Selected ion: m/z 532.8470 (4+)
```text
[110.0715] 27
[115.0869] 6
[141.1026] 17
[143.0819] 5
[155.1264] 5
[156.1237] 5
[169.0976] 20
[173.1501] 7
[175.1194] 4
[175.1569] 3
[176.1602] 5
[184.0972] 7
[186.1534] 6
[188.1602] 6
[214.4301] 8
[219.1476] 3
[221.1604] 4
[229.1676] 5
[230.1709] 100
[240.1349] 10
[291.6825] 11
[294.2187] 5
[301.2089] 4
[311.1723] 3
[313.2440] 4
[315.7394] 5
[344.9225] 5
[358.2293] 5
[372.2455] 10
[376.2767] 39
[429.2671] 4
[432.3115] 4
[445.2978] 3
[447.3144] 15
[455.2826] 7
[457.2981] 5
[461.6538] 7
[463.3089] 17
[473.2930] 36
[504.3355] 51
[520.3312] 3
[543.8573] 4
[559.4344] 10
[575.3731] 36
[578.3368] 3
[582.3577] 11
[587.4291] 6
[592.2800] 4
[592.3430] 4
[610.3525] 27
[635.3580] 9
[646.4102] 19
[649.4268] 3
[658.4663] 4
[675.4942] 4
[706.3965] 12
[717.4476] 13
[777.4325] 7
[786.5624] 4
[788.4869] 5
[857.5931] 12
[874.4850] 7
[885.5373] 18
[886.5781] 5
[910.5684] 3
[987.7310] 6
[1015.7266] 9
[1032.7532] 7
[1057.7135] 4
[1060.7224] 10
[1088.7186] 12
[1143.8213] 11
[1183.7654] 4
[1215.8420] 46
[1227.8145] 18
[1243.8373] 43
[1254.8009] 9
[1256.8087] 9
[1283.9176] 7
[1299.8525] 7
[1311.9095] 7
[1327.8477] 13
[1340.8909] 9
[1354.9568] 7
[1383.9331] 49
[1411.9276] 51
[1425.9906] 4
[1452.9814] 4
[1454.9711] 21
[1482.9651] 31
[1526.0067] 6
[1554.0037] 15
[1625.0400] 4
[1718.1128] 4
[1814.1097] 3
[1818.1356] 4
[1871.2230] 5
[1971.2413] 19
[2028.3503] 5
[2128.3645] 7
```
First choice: (tmt)-K(tmt)AAPVPSK(tmt)SQAK(tmt) [0.90]
PTMs: a TMT 6/10/11-plex tag on the N-terminus, a TMT 6/10/11-plex tag on K1, a TMT 6/10/11-plex tag on K8 and a TMT 6/10/11-plex tag on K12; Precursor error: +1.8 ppm; Backbone bonds with an ion: 5 of 11; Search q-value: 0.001; Protein: Inactive tyrosine-protein kinase PRAG1 (PRAG1, Q86YV5); Species: Homo sapiens; Observed mass: 2127.359 Da; Order not fixed by the main ion series: A3-S9
Identified fragments: 230.1709 = intact tag, 294.2187 = b1++, 376.2767 = y1+, 447.3144 = y2+, 559.4344 = a1+, 575.3731 = y3+, 587.4291 = b1+, 658.4663 = b2+, 1526.0067 = a9+, 1554.0037 = b9+, 2128.3645 = prec+

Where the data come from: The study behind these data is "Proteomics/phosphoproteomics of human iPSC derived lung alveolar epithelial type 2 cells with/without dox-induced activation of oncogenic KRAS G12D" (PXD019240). Sample origin: Homo sapiens. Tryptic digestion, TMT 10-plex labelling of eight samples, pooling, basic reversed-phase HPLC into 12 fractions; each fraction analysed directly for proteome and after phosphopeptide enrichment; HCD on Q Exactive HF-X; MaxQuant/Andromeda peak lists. The sample: strain: iPSC line with NKX2-1 GFP and SFTPC tdTomato reporters; material: iPSC-derived alveolar epithelial type 2 cells; genotype: doxycycline-inducible KRAS G12D in AAVS1; extract: whole proteome; tmt mix: doxycycline vs vehicle. enzyme=trypsin. Acquired on Q Exactive HF-X. The software merged each recognised isotope cluster into one peak at charge 1.